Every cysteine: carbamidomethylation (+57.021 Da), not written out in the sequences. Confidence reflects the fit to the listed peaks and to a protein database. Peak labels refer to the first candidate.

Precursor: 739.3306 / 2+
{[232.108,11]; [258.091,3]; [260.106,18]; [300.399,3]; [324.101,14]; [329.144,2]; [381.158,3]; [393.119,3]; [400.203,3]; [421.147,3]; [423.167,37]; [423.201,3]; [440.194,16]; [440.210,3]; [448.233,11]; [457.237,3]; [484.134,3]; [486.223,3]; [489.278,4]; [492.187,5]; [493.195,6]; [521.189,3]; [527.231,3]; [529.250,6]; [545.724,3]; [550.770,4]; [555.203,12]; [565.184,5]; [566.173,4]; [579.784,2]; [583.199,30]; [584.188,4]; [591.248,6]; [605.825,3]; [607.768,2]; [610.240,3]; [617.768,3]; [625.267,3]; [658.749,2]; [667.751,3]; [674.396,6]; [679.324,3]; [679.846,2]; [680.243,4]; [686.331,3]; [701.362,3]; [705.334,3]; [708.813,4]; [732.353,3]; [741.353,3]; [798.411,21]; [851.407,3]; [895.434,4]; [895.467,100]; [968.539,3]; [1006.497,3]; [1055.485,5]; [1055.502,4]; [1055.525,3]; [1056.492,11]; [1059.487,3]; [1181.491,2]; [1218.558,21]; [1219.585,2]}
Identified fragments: 232.11: a2; 258.09: internal CP; 260.11: b2; 324.10: internal YC; 423.17: b3; 448.23: y8++; 489.28: y4; 555.20: a4; 565.18: b4-H2O; 583.20: b4; 680.24: b5; 701.36: y6; 798.41: y7; 895.47: y8; 1055.50: y9; 1218.56: y10
Hits:
  CVYCPPPDQVSR 0.99
PTMs: only the fixed ones; Calculated monoisotopic mass: 1476.6490 Da; Mass error: -1.6 ppm; Intensity explained: 63%; Source protein: Peroxisomal ATPase PEX1 (PEX1, O43933); Location: 1002-1013; Measured neutral mass: 1476.647 Da

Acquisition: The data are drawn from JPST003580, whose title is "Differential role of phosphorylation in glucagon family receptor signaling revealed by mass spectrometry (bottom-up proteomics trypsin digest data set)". The biological source of the sample is Homo sapiens. Sample conditions: strain: FreeStyle 293-F; material: cells; treatment: biotinylated GCGR agonist; dose: 1 µM; time: 10 min. The digestion used trypsin.